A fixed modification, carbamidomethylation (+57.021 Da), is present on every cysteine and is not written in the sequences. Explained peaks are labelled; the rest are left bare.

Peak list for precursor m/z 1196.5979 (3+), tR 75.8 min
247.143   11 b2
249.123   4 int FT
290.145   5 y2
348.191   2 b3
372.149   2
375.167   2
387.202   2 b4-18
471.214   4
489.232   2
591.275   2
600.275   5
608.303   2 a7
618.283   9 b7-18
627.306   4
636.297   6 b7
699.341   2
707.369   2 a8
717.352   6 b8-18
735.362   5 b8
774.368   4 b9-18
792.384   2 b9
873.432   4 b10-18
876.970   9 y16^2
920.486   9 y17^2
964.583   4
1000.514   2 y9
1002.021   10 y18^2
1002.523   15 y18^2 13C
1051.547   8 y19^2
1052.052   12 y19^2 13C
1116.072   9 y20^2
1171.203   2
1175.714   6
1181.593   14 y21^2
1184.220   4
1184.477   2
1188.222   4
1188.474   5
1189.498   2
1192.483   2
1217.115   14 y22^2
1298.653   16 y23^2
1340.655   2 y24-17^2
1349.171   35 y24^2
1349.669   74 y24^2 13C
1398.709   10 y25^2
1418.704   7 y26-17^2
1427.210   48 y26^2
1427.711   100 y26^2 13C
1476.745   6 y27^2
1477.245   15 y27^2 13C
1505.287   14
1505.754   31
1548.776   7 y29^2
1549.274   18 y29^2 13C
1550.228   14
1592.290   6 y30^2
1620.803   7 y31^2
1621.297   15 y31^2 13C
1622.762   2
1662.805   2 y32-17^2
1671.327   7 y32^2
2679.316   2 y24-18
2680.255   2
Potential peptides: {"VFTGSSGVGVTYAMEVYSPISGERLPVQMAIADR": 0.99}
Mods: none | Molecular formula: C158H251N41O50S2 | Calculated mass: 3586.7800 Da | Mass error: -2.3 ppm | Residues the ladder does not order: V1-F2, S6-G7, P19-L25, P26-A32, D33-R34

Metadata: The sample originates from Moorella thermoacetica ATCC 39073. Sample conditions: strain: ATCC 39073; material: spores; treatment: sporulation at 55 °C; medium: meat liver agar; extract: total spore protein extract. Proteolysis: trypsin. Instrument = Exactive Plus; fragmentation = HCD.